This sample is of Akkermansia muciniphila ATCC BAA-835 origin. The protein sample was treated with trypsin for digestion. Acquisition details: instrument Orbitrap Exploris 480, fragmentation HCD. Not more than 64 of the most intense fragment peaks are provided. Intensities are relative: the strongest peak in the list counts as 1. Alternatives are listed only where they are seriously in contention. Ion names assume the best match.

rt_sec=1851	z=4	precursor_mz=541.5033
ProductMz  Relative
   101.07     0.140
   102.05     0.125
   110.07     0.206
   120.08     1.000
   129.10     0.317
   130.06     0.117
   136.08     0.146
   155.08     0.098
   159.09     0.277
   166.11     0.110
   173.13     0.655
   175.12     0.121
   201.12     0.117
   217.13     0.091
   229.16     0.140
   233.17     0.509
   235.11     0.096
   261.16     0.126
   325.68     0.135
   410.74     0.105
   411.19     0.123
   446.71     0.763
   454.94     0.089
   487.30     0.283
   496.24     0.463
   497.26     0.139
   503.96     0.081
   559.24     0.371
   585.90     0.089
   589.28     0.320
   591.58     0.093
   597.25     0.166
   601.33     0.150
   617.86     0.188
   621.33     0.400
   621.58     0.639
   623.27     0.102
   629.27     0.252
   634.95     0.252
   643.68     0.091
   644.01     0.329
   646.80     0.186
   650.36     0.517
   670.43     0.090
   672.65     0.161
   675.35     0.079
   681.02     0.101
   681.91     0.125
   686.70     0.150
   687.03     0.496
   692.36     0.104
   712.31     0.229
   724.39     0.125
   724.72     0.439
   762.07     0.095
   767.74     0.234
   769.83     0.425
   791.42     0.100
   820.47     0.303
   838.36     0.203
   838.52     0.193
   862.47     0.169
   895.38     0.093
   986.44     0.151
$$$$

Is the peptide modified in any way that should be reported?
Negative.

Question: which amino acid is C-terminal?
Arginine, R.

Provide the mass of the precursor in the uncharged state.
(m/z − 1.00728) × 4 = 2161.984 Da.

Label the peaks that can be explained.
E immonium 102.05, H immonium 110.07, F immonium 120.08, W immonium 159.09, y2^2 166.11, y1 175.12, a2 233.17, b2 261.16, y7^2 411.19, y8^2 446.71, y9^2 496.24, y14^3 559.24, y10^2 589.28, y15^3 597.25, y16^3 634.95, y11^2 646.80, y17^3 672.65, y12^2 712.31, y13^2 769.83, y14^2 838.36, y15^2 895.38, b8 986.44

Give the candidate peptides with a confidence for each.
- FLLNHDMDWVACNSGERR 99%
Another precursor seems to contribute: DFKTSLLGIYSKPR, charge 3, m/z 542.31; its peaks: y4 487.30, y5 650.36, b6 692.36, y7 820.47, b8 862.47